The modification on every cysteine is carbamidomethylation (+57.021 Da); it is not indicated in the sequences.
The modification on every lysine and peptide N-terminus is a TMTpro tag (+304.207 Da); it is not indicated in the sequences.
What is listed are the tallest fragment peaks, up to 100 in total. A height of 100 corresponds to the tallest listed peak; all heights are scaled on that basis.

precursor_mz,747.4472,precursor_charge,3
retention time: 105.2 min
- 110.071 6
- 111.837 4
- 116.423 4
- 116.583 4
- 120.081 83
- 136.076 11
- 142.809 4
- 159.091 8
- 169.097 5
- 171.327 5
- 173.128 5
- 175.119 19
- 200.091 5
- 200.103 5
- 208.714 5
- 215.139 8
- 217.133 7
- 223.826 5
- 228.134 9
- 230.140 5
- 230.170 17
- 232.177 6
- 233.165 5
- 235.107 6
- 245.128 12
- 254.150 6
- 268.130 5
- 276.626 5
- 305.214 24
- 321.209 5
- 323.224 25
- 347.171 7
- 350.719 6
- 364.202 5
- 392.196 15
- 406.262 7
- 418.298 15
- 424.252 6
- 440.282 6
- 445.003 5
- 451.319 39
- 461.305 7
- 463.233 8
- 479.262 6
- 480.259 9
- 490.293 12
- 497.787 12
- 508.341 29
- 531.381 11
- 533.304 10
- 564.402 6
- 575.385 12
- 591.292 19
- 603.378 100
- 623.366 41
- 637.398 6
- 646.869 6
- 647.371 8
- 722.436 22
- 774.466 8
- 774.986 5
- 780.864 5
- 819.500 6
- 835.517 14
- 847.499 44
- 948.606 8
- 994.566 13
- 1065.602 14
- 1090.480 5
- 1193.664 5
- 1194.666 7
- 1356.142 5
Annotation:
y1 451.319
y2 508.341
y3 623.366
y4 722.436
y5 835.517
y6 948.606
b2 490.293
b3 603.378
b5 847.499
b6 994.566
b7 1065.602
b8 1193.664
a3 575.385
a5 819.500
int(AQ) 200.103
int(PF-CO) 217.133
int(QV) 228.134
int(PF) 245.128
int(FAQ) 347.171
int(PFF) 392.196
int(PFFA) 463.233
int(PFFAQ) 591.292
imm(F) 120.081
whole tag 305.214
b8 iso1 1194.666
Sequence: QGIPFFAQVLLVDGK (99%)
PTMs: only the fixed ones
Chemical formula: C94[13C]14H172N20[15N]4O26
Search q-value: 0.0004
From protein: Pregnancy zone protein (PZP, P20742)
Residues: 357-371
Neutral mass: 2239.320 Da
Residues the ladder does not order: Q1-G2, P4-F5

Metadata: Taxon: Homo sapiens. The protease used was trypsin. Data were collected with HCD fragmentation on Orbitrap Exploris 480.